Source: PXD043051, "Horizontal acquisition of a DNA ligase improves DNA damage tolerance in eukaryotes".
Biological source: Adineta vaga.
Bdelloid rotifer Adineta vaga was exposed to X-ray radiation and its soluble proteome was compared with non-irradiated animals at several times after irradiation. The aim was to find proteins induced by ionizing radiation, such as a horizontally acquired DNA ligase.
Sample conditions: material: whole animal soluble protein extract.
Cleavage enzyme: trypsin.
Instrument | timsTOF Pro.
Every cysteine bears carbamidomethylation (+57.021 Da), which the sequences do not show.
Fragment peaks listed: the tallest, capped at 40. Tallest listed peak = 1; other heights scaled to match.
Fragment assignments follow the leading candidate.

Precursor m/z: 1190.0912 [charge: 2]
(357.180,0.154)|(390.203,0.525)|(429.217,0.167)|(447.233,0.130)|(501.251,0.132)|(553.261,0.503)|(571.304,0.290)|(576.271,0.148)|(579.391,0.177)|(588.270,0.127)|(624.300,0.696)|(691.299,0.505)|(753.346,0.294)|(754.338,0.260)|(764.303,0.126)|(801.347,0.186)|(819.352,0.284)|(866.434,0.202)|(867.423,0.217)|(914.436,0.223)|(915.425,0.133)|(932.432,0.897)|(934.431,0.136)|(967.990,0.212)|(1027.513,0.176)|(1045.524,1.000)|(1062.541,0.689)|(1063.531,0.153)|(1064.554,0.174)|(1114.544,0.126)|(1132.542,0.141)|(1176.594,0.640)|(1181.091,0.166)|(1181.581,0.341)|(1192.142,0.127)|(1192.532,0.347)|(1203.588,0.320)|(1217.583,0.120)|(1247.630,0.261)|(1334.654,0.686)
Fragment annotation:
- 357.180: DQI internal
- 390.203: y4
- 429.217: b4-H2O
- 447.233: b4
- 553.261: y5
- 576.271: b5
- 624.300: y6
- 691.299: b6
- 753.346: y7
- 801.347: b7-H2O
- 819.352: b7
- 866.434: y8
- 914.436: b8-H2O
- 915.425: b8-NH3
- 932.432: b8
- 1027.513: b9-H2O
- 1045.524: b9
- 1062.541: y10
- 1114.544: b10-H2O
- 1132.542: b10
- 1176.594: y11
- 1181.091: precursor-H2O^2
- 1181.581: precursor-NH3^2
- 1203.588: b11
- 1247.630: y12
- 1334.654: y13
Call: TMTLEDQIISANPVLEAYGN[+0.9840]AK [95%]
Modified residues: deamidation on N20
Mass error: +0.1 ppm
Precursor neutral mass: 2378.168 Da
Order not shown by the fragments: T1-L4, P13-V14, G19-K22